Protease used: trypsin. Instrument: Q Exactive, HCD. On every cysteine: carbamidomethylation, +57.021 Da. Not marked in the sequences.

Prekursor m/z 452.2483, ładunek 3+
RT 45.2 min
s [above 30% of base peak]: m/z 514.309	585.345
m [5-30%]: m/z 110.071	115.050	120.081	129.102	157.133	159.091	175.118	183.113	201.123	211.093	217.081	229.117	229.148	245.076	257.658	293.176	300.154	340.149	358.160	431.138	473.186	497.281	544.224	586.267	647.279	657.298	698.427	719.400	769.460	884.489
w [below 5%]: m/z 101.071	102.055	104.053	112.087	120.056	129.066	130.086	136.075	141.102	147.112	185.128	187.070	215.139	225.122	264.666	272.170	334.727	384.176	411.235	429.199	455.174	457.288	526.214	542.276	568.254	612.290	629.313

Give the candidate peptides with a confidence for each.
IDELDAIAPK(gg)R 99%

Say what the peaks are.
175.12 is y1+; 514.31 is y3+; 257.66 is y3++; 585.35 is y4+; 293.18 is y4++; 698.43 is y5+; 769.46 is y6+; 884.49 is y7+; 229.12 is b2+; 358.16 is b3+; 586.27 is b5+; 657.30 is b6+; 497.28 is y3-NH3+; 340.15 is b3-H2O+; 568.25 is b5-H2O+; 201.12 is a2+; 629.31 is a6+; 157.13 is int. AI-CO; 185.13 is int. AI; 187.07 is int. DA; 217.08 is int. DE-CO; 245.08 is int. DE; 300.15 is int. LDA; 411.24 is int. APK(gg); 429.20 is int. ELDA; 473.19 is int. DELD; 102.06 is imm(E); 112.09 is imm(R-NH3)

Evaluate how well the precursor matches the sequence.
Calc. m/z 452.2490, error -1.6 ppm.

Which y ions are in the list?
y1, y3, y4, y5, y6 and y7.

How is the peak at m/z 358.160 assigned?
The peak at m/z 358.160 belongs to b3+, i.e. the first 3 residues (IDE), charge 1+.